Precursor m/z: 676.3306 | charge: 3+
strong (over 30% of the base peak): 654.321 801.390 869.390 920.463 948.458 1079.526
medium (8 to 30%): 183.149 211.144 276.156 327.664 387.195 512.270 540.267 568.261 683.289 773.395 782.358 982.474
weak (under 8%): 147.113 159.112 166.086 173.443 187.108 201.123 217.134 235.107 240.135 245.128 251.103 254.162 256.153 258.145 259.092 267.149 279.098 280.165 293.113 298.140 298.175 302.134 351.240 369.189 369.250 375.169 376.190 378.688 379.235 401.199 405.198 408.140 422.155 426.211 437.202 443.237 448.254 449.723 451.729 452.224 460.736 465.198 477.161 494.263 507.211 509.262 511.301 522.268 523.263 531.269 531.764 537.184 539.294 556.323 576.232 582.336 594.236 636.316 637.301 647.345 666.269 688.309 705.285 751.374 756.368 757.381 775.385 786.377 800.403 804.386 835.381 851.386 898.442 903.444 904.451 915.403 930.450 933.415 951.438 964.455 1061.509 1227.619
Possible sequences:
1) PRDGIDFFPLSVDYEEK: firm, 99%
Precursor error: +0.8 ppm; Share of listed intensity explained: 84%; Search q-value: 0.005; Taxon: Clostridioides difficile; Neutral mass: 2025.970 Da
Matched peaks: y1 at 147.113; y2 at 276.156; y3 at 405.198; y4 at 568.261; y5 at 683.289; y6 at 782.358; y7 at 869.390; y8 at 982.474; y9 at 1079.526; y9^2 at 540.267; b2 at 254.162; b3 at 369.189; b4 at 426.211; b5 at 539.294; b6 at 654.321; b6^2 at 327.664; b7 at 801.390; b7^2 at 401.199; b8 at 948.458; b9^2 at 523.263; y2-H2O at 258.145; y7-H2O at 851.386; y8-H2O at 964.455; y9-H2O at 1061.509; b5-NH3 at 522.268; b6-H2O at 636.316; b8-H2O at 930.450; b11-H2O at 1227.619; a5 at 511.301; a7 at 773.395; a8 at 920.463; internal-SV-CO at 159.112; internal-PL-CO at 183.149; internal-SV at 187.108; internal-LS at 201.123; internal-PL at 211.144; internal-FP-CO at 217.134; internal-FP at 245.128; internal-DY-CO at 251.103; internal-EE at 259.092; internal-DY at 279.098; internal-PLS-H2O at 280.165; internal-YE at 293.113; internal-PLS at 298.175; internal-SVD at 302.134; internal-IDF at 376.190; internal-DYE at 408.140; internal-YEE at 422.155; internal-SVDY at 465.198; internal-VDYE at 507.211; internal-PLSVD at 512.270; internal-DYEE at 537.184

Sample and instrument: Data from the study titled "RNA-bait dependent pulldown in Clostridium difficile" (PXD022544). Taxonomy: Clostridioides difficile 630. Protein digestion was performed with trypsin. Spectra were acquired by HCD fragmentation; the instrument was Orbitrap Fusion.